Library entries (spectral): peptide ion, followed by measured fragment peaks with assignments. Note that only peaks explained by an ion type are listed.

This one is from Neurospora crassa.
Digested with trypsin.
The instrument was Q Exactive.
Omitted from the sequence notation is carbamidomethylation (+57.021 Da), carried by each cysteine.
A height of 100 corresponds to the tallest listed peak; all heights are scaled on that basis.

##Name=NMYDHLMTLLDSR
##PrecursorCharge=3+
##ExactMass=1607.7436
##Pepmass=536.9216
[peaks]
104.05=14.5% [immonium M]
110.07=50.3% [immonium H]
136.08=6.8% [immonium Y]
175.12=10.9% [y1]
218.10=15.9% [a2]
245.13=11.4% [y2-NH3]
251.15=8.1% [int(HL)]
253.09=10.6% [int(DH)]
262.15=100.0% [y2]
377.18=19.3% [y3]
416.16=16.0% [int(YDH)]
490.26=23.7% [y4]
603.35=12.1% [y5]
704.40=21.9% [y6]
835.44=26.4% [y7]
948.52=14.5% [y8]
Posterior probability: 0.99